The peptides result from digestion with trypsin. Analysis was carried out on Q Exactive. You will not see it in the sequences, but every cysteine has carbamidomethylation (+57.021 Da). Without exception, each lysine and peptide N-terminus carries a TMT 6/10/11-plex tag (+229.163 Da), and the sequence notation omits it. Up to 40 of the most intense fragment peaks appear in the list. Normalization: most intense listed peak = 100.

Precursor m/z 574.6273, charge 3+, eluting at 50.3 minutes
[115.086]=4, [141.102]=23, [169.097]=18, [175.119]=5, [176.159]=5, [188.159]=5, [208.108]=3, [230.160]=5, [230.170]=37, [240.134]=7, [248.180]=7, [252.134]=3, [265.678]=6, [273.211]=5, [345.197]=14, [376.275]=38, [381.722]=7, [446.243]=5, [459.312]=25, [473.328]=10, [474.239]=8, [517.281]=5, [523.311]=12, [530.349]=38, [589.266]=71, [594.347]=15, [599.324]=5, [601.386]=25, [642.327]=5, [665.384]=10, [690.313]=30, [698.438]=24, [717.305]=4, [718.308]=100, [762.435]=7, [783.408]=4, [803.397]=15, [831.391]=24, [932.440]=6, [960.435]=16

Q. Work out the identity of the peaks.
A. 718.308: b4; 589.266: b3; 376.275: y1; 530.349: y3-CH4SO; 230.170: tag ion; 690.313: a4; 459.312: y2-CH4SO; 601.386: y4-CH4SO; 698.438: y5-CH4SO; 831.391: b5; 141.102: int PA-CO; 169.097: int PA; 960.435: b6; 803.397: a5; 594.347: y3; 345.197: b1; 523.311: y2; 665.384: y4; 474.239: b2; 762.435: y5; 381.722: y5²⁺; 240.134: int PAA; 932.440: a6; 446.243: y6²⁺

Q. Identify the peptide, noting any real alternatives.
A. DEDEIEPAAM(ox)K [0.99]

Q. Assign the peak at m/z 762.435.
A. At m/z 762.435: y5, corresponding to the last 5 residues (PAAMK), charge 1+.

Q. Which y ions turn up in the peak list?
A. y1, y2, y3, y4, y5 and y6.

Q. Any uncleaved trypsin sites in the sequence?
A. No missed sites.